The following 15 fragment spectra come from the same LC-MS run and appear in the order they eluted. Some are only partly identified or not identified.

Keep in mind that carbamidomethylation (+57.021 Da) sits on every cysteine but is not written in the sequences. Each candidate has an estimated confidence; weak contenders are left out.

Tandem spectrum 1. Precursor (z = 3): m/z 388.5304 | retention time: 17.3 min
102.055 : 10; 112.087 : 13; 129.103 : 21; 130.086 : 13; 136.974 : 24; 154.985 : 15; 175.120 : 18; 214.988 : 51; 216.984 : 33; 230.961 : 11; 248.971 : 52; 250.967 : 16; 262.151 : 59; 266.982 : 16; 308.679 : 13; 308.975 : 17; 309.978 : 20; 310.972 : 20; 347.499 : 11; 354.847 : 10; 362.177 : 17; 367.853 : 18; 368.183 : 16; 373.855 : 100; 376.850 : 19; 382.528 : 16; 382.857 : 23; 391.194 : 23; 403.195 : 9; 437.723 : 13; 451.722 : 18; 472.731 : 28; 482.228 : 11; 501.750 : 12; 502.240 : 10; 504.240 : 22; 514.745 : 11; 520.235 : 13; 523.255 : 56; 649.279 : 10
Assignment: TTRREEESR
Confidence: high
PTMs: none; Error: +0.3 ppm; Explained intensity: 35%; Source protein: Ensconsin (MAP7, Q14244); Taxon: Homo sapiens
Marked peaks:
102.055 : 10 [imm(E)]; 112.087 : 13 [imm(R-NH3)]; 129.103 : 21 [none]; 130.086 : 13 [none]; 136.974 : 24 [none]; 154.985 : 15 [none]; 175.120 : 18 [y(1)]; 214.988 : 51 [none]; 216.984 : 33 [none]; 230.961 : 11 [none]; 248.971 : 52 [none]; 250.967 : 16 [none]; 262.151 : 59 [y(2)]; 266.982 : 16 [none]; 308.679 : 13 [none]; 308.975 : 17 [none]; 309.978 : 20 [none]; 310.972 : 20 [none]; 347.499 : 11 [none]; 354.847 : 10 [y(8)³⁺]; 362.177 : 17 [none]; 367.853 : 18 [none]; 368.183 : 16 [none]; 373.855 : 100 [none]; 376.850 : 19 [none]; 382.528 : 16 [p-H2O³⁺]; 382.857 : 23 [p-NH3³⁺]; 391.194 : 23 [y(3)]; 403.195 : 9 [y(6)²⁺]; 437.723 : 13 [none]; 451.722 : 18 [b(7)²⁺]; 472.731 : 28 [y(7)-NH3²⁺]; 482.228 : 11 [none]; 501.750 : 12 [none]; 502.240 : 10 [none]; 504.240 : 22 [none]; 514.745 : 11 [none]; 520.235 : 13 [y(4)]; 523.255 : 56 [y(8)-NH3²⁺]; 649.279 : 10 [y(5)]

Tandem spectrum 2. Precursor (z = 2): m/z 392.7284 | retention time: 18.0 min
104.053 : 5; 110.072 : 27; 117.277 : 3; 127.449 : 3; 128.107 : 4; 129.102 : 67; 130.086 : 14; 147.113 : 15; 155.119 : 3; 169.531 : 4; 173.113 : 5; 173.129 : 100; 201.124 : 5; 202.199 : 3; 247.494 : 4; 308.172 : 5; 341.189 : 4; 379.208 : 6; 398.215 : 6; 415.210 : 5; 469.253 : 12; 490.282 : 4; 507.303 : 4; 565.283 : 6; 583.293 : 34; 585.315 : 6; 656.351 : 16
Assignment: KAVAHMK
Confidence: high
PTMs: none; Error: -0.4 ppm; Explained intensity: 46%; Source protein: Matrilin-2 (MATN2, O00339); Taxon: Homo sapiens
Marked peaks:
104.053 : 5 [imm(M)]; 110.072 : 27 [imm(H)]; 117.277 : 3 [none]; 127.449 : 3 [none]; 128.107 : 4 [none]; 129.102 : 67 [y(1)-H2O]; 130.086 : 14 [y(1)-NH3]; 147.113 : 15 [y(1)]; 155.119 : 3 [none]; 169.531 : 4 [none]; 173.113 : 5 [none]; 173.129 : 100 [none]; 201.124 : 5 [none]; 202.199 : 3 [none]; 247.494 : 4 [none]; 308.172 : 5 [internal VAH]; 341.189 : 4 [none]; 379.208 : 6 [internal AVAH]; 398.215 : 6 [none]; 415.210 : 5 [y(3)]; 469.253 : 12 [none]; 490.282 : 4 [none]; 507.303 : 4 [b(5)]; 565.283 : 6 [none]; 583.293 : 34 [none]; 585.315 : 6 [y(5)]; 656.351 : 16 [y(6)]

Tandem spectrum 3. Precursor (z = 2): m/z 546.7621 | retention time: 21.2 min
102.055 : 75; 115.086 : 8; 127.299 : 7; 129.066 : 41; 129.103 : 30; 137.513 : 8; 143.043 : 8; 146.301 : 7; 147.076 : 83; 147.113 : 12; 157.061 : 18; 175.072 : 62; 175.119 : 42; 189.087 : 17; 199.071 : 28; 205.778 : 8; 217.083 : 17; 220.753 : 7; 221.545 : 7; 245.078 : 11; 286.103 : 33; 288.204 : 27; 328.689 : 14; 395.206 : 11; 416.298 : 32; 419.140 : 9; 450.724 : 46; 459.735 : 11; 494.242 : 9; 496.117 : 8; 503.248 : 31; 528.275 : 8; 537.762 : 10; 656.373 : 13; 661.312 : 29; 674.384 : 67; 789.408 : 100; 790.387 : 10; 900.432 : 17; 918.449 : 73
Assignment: SSEDEELRK
Confidence: high
PTMs: none; Error: +0.2 ppm; Explained intensity: 79%; Source protein: Serine/threonine-protein phosphatase 1 regulatory subunit 10 (PPP1R10, Q96QC0); Taxon: Homo sapiens
Marked peaks:
102.055 : 75 [imm(E)]; 115.086 : 8 [none]; 127.299 : 7 [none]; 129.066 : 41 [none]; 129.103 : 30 [y(1)-H2O]; 137.513 : 8 [none]; 143.043 : 8 [none]; 146.301 : 7 [none]; 147.076 : 83 [a(2)]; 147.113 : 12 [y(1)]; 157.061 : 18 [b(2)-H2O]; 175.072 : 62 [b(2)]; 175.119 : 42 [none]; 189.087 : 17 [internal SE-CO]; 199.071 : 28 [internal SE-H2O]; 205.778 : 8 [none]; 217.083 : 17 [internal SE]; 220.753 : 7 [none]; 221.545 : 7 [none]; 245.078 : 11 [internal ED]; 286.103 : 33 [b(3)-H2O]; 288.204 : 27 [none]; 328.689 : 14 [y(5)-H2O²⁺]; 395.206 : 11 [y(6)²⁺]; 416.298 : 32 [y(3)]; 419.140 : 9 [b(4)]; 450.724 : 46 [y(7)-H2O²⁺]; 459.735 : 11 [y(7)²⁺]; 494.242 : 9 [y(8)-H2O²⁺]; 496.117 : 8 [none]; 503.248 : 31 [y(8)²⁺]; 528.275 : 8 [internal EELR]; 537.762 : 10 [p-H2O²⁺]; 656.373 : 13 [y(5)-H2O]; 661.312 : 29 [none]; 674.384 : 67 [y(5)]; 789.408 : 100 [y(6)]; 790.387 : 10 [none]; 900.432 : 17 [y(7)-H2O]; 918.449 : 73 [y(7)]

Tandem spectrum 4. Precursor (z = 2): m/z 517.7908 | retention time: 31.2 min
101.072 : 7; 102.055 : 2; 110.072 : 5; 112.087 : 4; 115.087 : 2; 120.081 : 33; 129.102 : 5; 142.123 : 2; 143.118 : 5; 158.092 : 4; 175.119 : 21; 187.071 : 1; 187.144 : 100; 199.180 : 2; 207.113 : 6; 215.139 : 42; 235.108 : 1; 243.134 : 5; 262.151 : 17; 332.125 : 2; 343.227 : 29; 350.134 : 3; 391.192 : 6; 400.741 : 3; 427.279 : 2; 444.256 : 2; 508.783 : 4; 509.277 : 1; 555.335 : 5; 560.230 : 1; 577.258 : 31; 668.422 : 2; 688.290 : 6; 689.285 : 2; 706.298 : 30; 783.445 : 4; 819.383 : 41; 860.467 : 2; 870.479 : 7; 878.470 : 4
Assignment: TILPNPHSR
Confidence: low
Marked peaks:
101.072 : 7 [none]; 102.055 : 2 [none]; 110.072 : 5 [imm(H)]; 112.087 : 4 [imm(R-NH3)]; 115.087 : 2 [none]; 120.081 : 33 [none]; 129.102 : 5 [none]; 142.123 : 2 [none]; 143.118 : 5 [none]; 158.092 : 4 [y(1)-NH3]; 175.119 : 21 [y(1)]; 187.071 : 1 [none]; 187.144 : 100 [a(2)]; 199.180 : 2 [none]; 207.113 : 6 [none]; 215.139 : 42 [b(2)]; 235.108 : 1 [none]; 243.134 : 5 [none]; 262.151 : 17 [y(2)]; 332.125 : 2 [none]; 343.227 : 29 [none]; 350.134 : 3 [none]; 391.192 : 6 [none]; 400.741 : 3 [none]; 427.279 : 2 [none]; 444.256 : 2 [none]; 508.783 : 4 [p-H2O²⁺]; 509.277 : 1 [p-NH3²⁺]; 555.335 : 5 [none]; 560.230 : 1 [none]; 577.258 : 31 [none]; 668.422 : 2 [none]; 688.290 : 6 [none]; 689.285 : 2 [none]; 706.298 : 30 [none]; 783.445 : 4 [none]; 819.383 : 41 [none]; 860.467 : 2 [b(8)]; 870.479 : 7 [none]; 878.470 : 4 [none]

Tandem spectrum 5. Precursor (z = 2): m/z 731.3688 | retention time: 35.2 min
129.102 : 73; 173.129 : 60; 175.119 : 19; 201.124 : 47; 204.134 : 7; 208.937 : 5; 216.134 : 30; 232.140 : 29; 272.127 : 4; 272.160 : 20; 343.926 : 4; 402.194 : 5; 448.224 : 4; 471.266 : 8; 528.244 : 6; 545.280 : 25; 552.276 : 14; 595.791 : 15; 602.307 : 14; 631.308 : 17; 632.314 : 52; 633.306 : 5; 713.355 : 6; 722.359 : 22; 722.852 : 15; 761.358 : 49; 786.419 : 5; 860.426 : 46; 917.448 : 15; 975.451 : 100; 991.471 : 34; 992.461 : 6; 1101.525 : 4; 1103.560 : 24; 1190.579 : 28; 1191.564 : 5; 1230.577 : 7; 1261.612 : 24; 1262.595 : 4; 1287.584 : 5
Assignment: SLASKDVESPSWR
Confidence: high
PTMs: none; Error: -2.0 ppm; Explained intensity: 75%; Source protein: Unconventional myosin-Ic (MYO1C, O00159); Taxon: Homo sapiens
Marked peaks:
129.102 : 73 [none]; 173.129 : 60 [a(2)]; 175.119 : 19 [y(1)]; 201.124 : 47 [b(2)]; 204.134 : 7 [none]; 208.937 : 5 [none]; 216.134 : 30 [internal SK]; 232.140 : 29 [none]; 272.127 : 4 [none]; 272.160 : 20 [b(3)]; 343.926 : 4 [none]; 402.194 : 5 [internal ASKD]; 448.224 : 4 [y(3)]; 471.266 : 8 [none]; 528.244 : 6 [none]; 545.280 : 25 [y(4)]; 552.276 : 14 [y(9)²⁺]; 595.791 : 15 [y(10)²⁺]; 602.307 : 14 [b(6)]; 631.308 : 17 [y(11)²⁺]; 632.314 : 52 [y(5)]; 633.306 : 5 [none]; 713.355 : 6 [none]; 722.359 : 22 [p-H2O²⁺]; 722.852 : 15 [p-NH3²⁺]; 761.358 : 49 [y(6)]; 786.419 : 5 [none]; 860.426 : 46 [y(7)]; 917.448 : 15 [b(9)]; 975.451 : 100 [y(8)]; 991.471 : 34 [none]; 992.461 : 6 [none]; 1101.525 : 4 [b(11)]; 1103.560 : 24 [y(9)]; 1190.579 : 28 [y(10)]; 1191.564 : 5 [none]; 1230.577 : 7 [none]; 1261.612 : 24 [y(11)]; 1262.595 : 4 [none]; 1287.584 : 5 [none]

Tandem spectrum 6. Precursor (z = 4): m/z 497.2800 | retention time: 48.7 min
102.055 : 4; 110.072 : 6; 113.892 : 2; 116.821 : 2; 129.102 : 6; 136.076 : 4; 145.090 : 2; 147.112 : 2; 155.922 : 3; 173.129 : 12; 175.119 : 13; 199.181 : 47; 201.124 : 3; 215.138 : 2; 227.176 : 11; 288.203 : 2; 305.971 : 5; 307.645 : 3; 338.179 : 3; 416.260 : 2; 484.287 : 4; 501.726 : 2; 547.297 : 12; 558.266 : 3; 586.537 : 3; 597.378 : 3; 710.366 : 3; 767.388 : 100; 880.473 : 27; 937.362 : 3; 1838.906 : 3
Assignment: LLLLYDEDILERDPLR
Confidence: fairly high
PTMs: none; Error: +3.8 ppm; Explained intensity: 70%; Source protein: GON-4-like protein (GON4L, Q3T8J9); Taxon: Homo sapiens
Marked peaks:
102.055 : 4 [imm(E)]; 110.072 : 6 [none]; 113.892 : 2 [none]; 116.821 : 2 [none]; 129.102 : 6 [none]; 136.076 : 4 [imm(Y)]; 145.090 : 2 [none]; 147.112 : 2 [none]; 155.922 : 3 [none]; 173.129 : 12 [none]; 175.119 : 13 [y(1)]; 199.181 : 47 [a(2)]; 201.124 : 3 [none]; 215.138 : 2 [none]; 227.176 : 11 [b(2)]; 288.203 : 2 [y(2)]; 305.971 : 5 [none]; 307.645 : 3 [none]; 338.179 : 3 [none]; 416.260 : 2 [none]; 484.287 : 4 [none]; 501.726 : 2 [none]; 547.297 : 12 [none]; 558.266 : 3 [none]; 586.537 : 3 [none]; 597.378 : 3 [none]; 710.366 : 3 [none]; 767.388 : 100 [y(12)²⁺]; 880.473 : 27 [y(14)²⁺]; 937.362 : 3 [none]; 1838.906 : 3 [none]

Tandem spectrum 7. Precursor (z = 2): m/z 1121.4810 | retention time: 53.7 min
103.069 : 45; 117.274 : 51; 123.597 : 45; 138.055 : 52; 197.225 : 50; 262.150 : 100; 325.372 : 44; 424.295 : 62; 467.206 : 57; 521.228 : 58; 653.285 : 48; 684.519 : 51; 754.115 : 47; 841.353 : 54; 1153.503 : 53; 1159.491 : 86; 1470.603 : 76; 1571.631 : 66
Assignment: GPGSWWTSTESLCSNASGDSR
Confidence: fairly high
PTMs: only the fixed ones; Error: +3.6 ppm; Explained intensity: 49%; Source protein: KN motif and ankyrin repeat domain-containing protein 2 (KANK2, Q63ZY3); Taxon: Homo sapiens
Marked peaks:
103.069 : 45 [none]; 117.274 : 51 [none]; 123.597 : 45 [none]; 138.055 : 52 [none]; 197.225 : 50 [none]; 262.150 : 100 [y(2)]; 325.372 : 44 [none]; 424.295 : 62 [none]; 467.206 : 57 [b(5)-H2O]; 521.228 : 58 [y(5)]; 653.285 : 48 [b(6)-H2O]; 684.519 : 51 [none]; 754.115 : 47 [none]; 841.353 : 54 [b(8)-H2O]; 1153.503 : 53 [y(11)]; 1159.491 : 86 [none]; 1470.603 : 76 [y(14)]; 1571.631 : 66 [y(15)]

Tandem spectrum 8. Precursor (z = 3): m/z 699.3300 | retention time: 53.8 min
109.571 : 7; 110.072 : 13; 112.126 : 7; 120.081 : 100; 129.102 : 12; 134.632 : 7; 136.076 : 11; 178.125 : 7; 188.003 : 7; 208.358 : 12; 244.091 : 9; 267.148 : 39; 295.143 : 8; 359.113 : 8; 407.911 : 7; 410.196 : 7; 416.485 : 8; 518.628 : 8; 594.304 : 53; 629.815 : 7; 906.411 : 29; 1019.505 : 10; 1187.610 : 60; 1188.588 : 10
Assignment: FFGQDGDAAPALSHYALCR
Confidence: fairly high
PTMs: only the fixed ones; Error: +4.8 ppm; Explained intensity: 78%; Source protein: Non-lysosomal glucosylceramidase (GBA2, Q9HCG7); Taxon: Homo sapiens
Marked peaks:
109.571 : 7 [none]; 110.072 : 13 [imm(H)]; 112.126 : 7 [none]; 120.081 : 100 [imm(F)]; 129.102 : 12 [none]; 134.632 : 7 [none]; 136.076 : 11 [imm(Y)]; 178.125 : 7 [none]; 188.003 : 7 [none]; 208.358 : 12 [none]; 244.091 : 9 [internal QD]; 267.148 : 39 [a(2)]; 295.143 : 8 [b(2)]; 359.113 : 8 [none]; 407.911 : 7 [none]; 410.196 : 7 [y(6)²⁺]; 416.485 : 8 [none]; 518.628 : 8 [none]; 594.304 : 53 [y(10)²⁺]; 629.815 : 7 [y(11)²⁺]; 906.411 : 29 [y(7)]; 1019.505 : 10 [y(8)]; 1187.610 : 60 [y(10)]; 1188.588 : 10 [none]

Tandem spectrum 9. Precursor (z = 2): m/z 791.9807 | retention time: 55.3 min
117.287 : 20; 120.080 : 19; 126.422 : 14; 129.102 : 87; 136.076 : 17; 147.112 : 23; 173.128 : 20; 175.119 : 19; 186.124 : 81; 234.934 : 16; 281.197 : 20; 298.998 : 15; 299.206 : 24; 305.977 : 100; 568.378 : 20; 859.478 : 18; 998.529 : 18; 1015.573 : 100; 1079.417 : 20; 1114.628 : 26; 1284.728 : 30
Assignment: GKLGLVGVNLTLDGVK
Confidence: fairly high
PTMs: none; Error: +0.9 ppm; Explained intensity: 63%; Source protein: ATP-citrate synthase (ACLY, P53396); Taxon: Homo sapiens
Marked peaks:
117.287 : 20 [none]; 120.080 : 19 [none]; 126.422 : 14 [none]; 129.102 : 87 [y(1)-H2O]; 136.076 : 17 [none]; 147.112 : 23 [y(1)]; 173.128 : 20 [none]; 175.119 : 19 [none]; 186.124 : 81 [b(2)]; 234.934 : 16 [none]; 281.197 : 20 [b(3)-H2O]; 298.998 : 15 [none]; 299.206 : 24 [b(3)]; 305.977 : 100 [none]; 568.378 : 20 [b(6)]; 859.478 : 18 [y(8)]; 998.529 : 18 [y(10)-NH3]; 1015.573 : 100 [y(10)]; 1079.417 : 20 [none]; 1114.628 : 26 [y(11)]; 1284.728 : 30 [y(13)]

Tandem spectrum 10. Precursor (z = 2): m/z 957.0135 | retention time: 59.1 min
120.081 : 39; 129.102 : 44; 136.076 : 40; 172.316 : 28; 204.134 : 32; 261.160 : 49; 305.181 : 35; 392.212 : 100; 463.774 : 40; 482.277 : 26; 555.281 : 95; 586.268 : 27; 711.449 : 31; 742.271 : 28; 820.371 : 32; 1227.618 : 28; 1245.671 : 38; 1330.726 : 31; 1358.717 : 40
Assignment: RLNTILNTMSTIYSTGK
Confidence: fairly high
PTMs: none; Error: +1.9 ppm; Explained intensity: 58%; Source protein: Angiotensin-converting enzyme 2 (ACE2, Q9BYF1); Taxon: Homo sapiens
Marked peaks:
120.081 : 39 [none]; 129.102 : 44 [y(1)-H2O]; 136.076 : 40 [imm(Y)]; 172.316 : 28 [none]; 204.134 : 32 [y(2)]; 261.160 : 49 [none]; 305.181 : 35 [y(3)]; 392.212 : 100 [y(4)]; 463.774 : 40 [b(8)²⁺]; 482.277 : 26 [none]; 555.281 : 95 [y(5)]; 586.268 : 27 [none]; 711.449 : 31 [b(6)]; 742.271 : 28 [none]; 820.371 : 32 [none]; 1227.618 : 28 [none]; 1245.671 : 38 [b(11)]; 1330.726 : 31 [none]; 1358.717 : 40 [none]

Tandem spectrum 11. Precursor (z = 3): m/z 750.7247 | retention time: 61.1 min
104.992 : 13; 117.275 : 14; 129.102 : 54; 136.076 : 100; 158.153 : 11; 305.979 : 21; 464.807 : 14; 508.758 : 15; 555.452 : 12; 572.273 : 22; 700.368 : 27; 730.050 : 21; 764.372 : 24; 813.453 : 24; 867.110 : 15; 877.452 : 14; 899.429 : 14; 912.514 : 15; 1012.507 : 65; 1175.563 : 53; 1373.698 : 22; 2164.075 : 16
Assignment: (pyro)-QLRPLYEEYVVLKNEM(ox)AR
Confidence: low
Marked peaks:
104.992 : 13 [none]; 117.275 : 14 [none]; 129.102 : 54 [none]; 136.076 : 100 [imm(Y)]; 158.153 : 11 [none]; 305.979 : 21 [none]; 464.807 : 14 [none]; 508.758 : 15 [none]; 555.452 : 12 [none]; 572.273 : 22 [y(5)-CH4SO]; 700.368 : 27 [y(6)-CH4SO]; 730.050 : 21 [none]; 764.372 : 24 [y(6)]; 813.453 : 24 [y(7)-CH4SO]; 867.110 : 15 [none]; 877.452 : 14 [y(7)]; 899.429 : 14 [none]; 912.514 : 15 [none]; 1012.507 : 65 [b(8)]; 1175.563 : 53 [b(9)]; 1373.698 : 22 [b(11)]; 2164.075 : 16 [none]

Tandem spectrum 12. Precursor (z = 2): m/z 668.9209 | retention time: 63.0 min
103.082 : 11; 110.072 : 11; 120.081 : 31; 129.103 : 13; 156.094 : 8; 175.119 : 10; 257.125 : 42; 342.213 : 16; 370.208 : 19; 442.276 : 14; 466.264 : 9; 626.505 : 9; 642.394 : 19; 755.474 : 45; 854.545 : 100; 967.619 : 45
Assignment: AANLIVLSLPVAR
Confidence: high
PTMs: none; Error: +2.6 ppm; Explained intensity: 80%; Source protein: Solute carrier family 12 member 1 (SLC12A1, Q13621); Taxon: Homo sapiens
Marked peaks:
103.082 : 11 [none]; 110.072 : 11 [none]; 120.081 : 31 [none]; 129.103 : 13 [none]; 156.094 : 8 [none]; 175.119 : 10 [y(1)]; 257.125 : 42 [b(3)]; 342.213 : 16 [a(4)]; 370.208 : 19 [b(4)]; 442.276 : 14 [y(4)]; 466.264 : 9 [b(5)-NH3]; 626.505 : 9 [none]; 642.394 : 19 [y(6)]; 755.474 : 45 [y(7)]; 854.545 : 100 [y(8)]; 967.619 : 45 [y(9)]

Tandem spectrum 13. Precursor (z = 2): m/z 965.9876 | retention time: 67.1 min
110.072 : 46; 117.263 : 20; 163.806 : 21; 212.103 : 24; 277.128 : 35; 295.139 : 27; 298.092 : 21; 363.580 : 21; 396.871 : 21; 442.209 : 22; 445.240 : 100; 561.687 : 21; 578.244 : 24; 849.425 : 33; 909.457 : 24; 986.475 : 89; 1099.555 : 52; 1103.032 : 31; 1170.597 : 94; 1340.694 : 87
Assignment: NPTFMGLALHCIASVGSR
Confidence: fairly high
PTMs: only the fixed ones; Error: +2.8 ppm; Explained intensity: 61%; Source protein: AP-2 complex subunit alpha-2 (AP2A2, O94973); Taxon: Homo sapiens
Marked peaks:
110.072 : 46 [imm(H)]; 117.263 : 20 [none]; 163.806 : 21 [none]; 212.103 : 24 [b(2)]; 277.128 : 35 [none]; 295.139 : 27 [b(3)-H2O]; 298.092 : 21 [internal HC]; 363.580 : 21 [none]; 396.871 : 21 [none]; 442.209 : 22 [b(4)-H2O]; 445.240 : 100 [none]; 561.687 : 21 [none]; 578.244 : 24 [none]; 849.425 : 33 [y(8)]; 909.457 : 24 [none]; 986.475 : 89 [y(9)]; 1099.555 : 52 [y(10)]; 1103.032 : 31 [none]; 1170.597 : 94 [y(11)]; 1340.694 : 87 [y(13)]

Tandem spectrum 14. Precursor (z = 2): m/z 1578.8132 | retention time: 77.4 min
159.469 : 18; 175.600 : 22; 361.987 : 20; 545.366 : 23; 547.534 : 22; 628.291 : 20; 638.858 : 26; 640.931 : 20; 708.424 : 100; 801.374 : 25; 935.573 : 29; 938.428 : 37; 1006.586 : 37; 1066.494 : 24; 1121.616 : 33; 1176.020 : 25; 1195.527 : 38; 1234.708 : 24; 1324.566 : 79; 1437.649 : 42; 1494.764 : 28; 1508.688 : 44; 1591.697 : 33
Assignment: LADLMEQHQEELATIEALDAGAVYTLALK
Confidence: fairly high
PTMs: none; Error: +1.8 ppm; Explained intensity: 70%; Source protein: Cytosolic 10-formyltetrahydrofolate dehydrogenase (ALDH1L1, O75891); Taxon: Homo sapiens
Marked peaks:
159.469 : 18 [none]; 175.600 : 22 [none]; 361.987 : 20 [none]; 545.366 : 23 [y(5)]; 547.534 : 22 [none]; 628.291 : 20 [none]; 638.858 : 26 [none]; 640.931 : 20 [none]; 708.424 : 100 [y(6)]; 801.374 : 25 [b(7)]; 935.573 : 29 [y(9)]; 938.428 : 37 [b(8)]; 1006.586 : 37 [y(10)]; 1066.494 : 24 [b(9)]; 1121.616 : 33 [y(11)]; 1176.020 : 25 [none]; 1195.527 : 38 [b(10)]; 1234.708 : 24 [y(12)]; 1324.566 : 79 [b(11)]; 1437.649 : 42 [b(12)]; 1494.764 : 28 [none]; 1508.688 : 44 [b(13)]; 1591.697 : 33 [none]

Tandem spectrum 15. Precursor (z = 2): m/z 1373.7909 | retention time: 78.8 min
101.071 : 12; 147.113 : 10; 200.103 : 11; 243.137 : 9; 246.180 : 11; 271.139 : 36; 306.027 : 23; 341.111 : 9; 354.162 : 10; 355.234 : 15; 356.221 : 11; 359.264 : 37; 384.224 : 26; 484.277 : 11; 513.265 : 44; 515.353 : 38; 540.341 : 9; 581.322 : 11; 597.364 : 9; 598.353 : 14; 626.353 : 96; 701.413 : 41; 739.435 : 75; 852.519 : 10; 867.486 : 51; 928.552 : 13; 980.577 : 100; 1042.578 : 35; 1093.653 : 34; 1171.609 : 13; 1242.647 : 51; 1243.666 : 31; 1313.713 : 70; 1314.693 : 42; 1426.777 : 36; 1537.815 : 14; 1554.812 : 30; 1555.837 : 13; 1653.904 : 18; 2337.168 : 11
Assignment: AAQIELLQLLVQIAAENNLGEGVIVK
Confidence: high
PTMs: none; Error: +1.2 ppm; Explained intensity: 80%
Marked peaks:
101.071 : 12 [imm(Q)]; 147.113 : 10 [y(1)]; 200.103 : 11 [internal AQ]; 243.137 : 9 [none]; 246.180 : 11 [y(2)]; 271.139 : 36 [b(3)]; 306.027 : 23 [none]; 341.111 : 9 [none]; 354.162 : 10 [none]; 355.234 : 15 [internal LLQ]; 356.221 : 11 [none]; 359.264 : 37 [y(3)]; 384.224 : 26 [b(4)]; 484.277 : 11 [internal QIEL]; 513.265 : 44 [b(5)]; 515.353 : 38 [y(5)]; 540.341 : 9 [none]; 581.322 : 11 [none]; 597.364 : 9 [none]; 598.353 : 14 [a(6)]; 626.353 : 96 [b(6)]; 701.413 : 41 [y(7)]; 739.435 : 75 [b(7)]; 852.519 : 10 [none]; 867.486 : 51 [b(8)]; 928.552 : 13 [y(9)]; 980.577 : 100 [b(9)]; 1042.578 : 35 [y(10)]; 1093.653 : 34 [b(10)]; 1171.609 : 13 [y(11)]; 1242.647 : 51 [y(12)]; 1243.666 : 31 [none]; 1313.713 : 70 [y(13)]; 1314.693 : 42 [none]; 1426.777 : 36 [y(14)]; 1537.815 : 14 [y(15)-NH3]; 1554.812 : 30 [none]; 1555.837 : 13 [none]; 1653.904 : 18 [y(16)]; 2337.168 : 11 [none]

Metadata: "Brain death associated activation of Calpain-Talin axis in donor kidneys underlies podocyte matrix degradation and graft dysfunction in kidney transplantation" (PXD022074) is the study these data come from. The sample comes from Homo sapiens. Sample details: run type: fraction series; material: kidney cortex biopsy, pooled; fraction: gel slice 07. Digestion: trypsin. Spectra from Q Exactive HF.